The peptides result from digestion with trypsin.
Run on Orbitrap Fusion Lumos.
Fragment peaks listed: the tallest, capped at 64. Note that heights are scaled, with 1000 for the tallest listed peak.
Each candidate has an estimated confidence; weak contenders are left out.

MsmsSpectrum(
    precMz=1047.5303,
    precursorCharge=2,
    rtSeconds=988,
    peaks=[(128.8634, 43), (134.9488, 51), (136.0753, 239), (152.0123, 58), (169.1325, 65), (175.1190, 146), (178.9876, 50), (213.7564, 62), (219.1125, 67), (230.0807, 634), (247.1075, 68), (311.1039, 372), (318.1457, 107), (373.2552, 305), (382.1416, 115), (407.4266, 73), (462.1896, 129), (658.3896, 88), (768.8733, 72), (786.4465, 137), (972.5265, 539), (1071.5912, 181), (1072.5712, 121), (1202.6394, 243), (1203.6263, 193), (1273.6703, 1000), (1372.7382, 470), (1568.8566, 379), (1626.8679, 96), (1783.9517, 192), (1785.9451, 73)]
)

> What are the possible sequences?
1. YM[Oxidation]ASGPVVAMVWQGLDVVR (prob. 99%)

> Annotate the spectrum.
136.0753 -> Imm-Y, 175.1190 -> y1, 247.1075 -> b2-CH4SO, 311.1039 -> b2, 318.1457 -> b3-CH4SO, 373.2552 -> y3, 382.1416 -> b3, 658.3896 -> y6, 786.4465 -> y7, 972.5265 -> y8, 1071.5912 -> y9, 1202.6394 -> y10, 1273.6703 -> y11, 1372.7382 -> y12, 1568.8566 -> y14, 1783.9517 -> y17

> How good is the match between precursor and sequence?
The m/z should be 1047.5292 in theory, so the error is +1.1 ppm.

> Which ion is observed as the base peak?
m/z 1273.6703 is due to y11, that is, the last 11 residues (AMVWQGLDVVR), charge 1+.

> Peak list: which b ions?
b2 and b3.

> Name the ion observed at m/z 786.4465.
The signal at m/z 786.4465 corresponds to y7, namely the last 7 residues (QGLDVVR), charge 1+.